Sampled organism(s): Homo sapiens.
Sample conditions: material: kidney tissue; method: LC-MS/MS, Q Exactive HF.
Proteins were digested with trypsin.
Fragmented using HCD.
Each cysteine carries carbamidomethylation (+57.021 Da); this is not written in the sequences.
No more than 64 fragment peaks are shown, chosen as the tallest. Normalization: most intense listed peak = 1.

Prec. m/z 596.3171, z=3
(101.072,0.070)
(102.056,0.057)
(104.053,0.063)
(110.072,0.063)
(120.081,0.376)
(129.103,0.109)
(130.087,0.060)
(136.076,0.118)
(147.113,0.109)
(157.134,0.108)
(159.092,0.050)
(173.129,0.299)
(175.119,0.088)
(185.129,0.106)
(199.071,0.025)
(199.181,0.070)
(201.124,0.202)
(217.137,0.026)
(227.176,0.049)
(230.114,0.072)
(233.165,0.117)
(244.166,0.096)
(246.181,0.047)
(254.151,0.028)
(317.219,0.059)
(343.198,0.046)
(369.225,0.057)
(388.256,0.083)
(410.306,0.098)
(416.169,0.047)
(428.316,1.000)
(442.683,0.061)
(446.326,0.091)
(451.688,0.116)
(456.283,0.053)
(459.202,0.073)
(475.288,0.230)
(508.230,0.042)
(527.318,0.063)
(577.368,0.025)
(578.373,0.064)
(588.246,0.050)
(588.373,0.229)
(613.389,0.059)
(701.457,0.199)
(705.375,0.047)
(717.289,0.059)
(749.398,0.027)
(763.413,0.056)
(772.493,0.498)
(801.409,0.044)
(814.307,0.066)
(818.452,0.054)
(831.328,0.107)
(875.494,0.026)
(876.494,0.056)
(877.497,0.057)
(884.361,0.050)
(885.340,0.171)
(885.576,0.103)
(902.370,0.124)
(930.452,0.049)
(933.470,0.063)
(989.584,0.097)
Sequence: QGICEENAIALLSAAVK
Probability: 99%
Precursor mass error: -0.0 ppm | Protein match: RCC1 and BTB domain-containing protein 2 (RCBTB2, O95199) | Position in protein: 485-501 | Observed mass: 1785.929 Da
Interpreted peaks:
* 101.072 = a1
* 102.056 = E immonium
* 129.103 = y1-H2O
* 130.087 = y1-NH3
* 147.113 = y1
* 230.114 = int(SAA)
* 246.181 = y2
* 317.219 = y3
* 343.198 = int(LSAA)
* 388.256 = y4
* 459.202 = b4
* 475.288 = y5
* 527.318 = y11-NH3 2+
* 588.246 = b5
* 588.373 = y6
* 701.457 = y7
* 717.289 = b6
* 772.493 = y8
* 814.307 = b7-NH3
* 831.328 = b7
* 884.361 = b8-H2O
* 885.340 = b8-NH3
* 885.576 = y9
* 902.370 = b8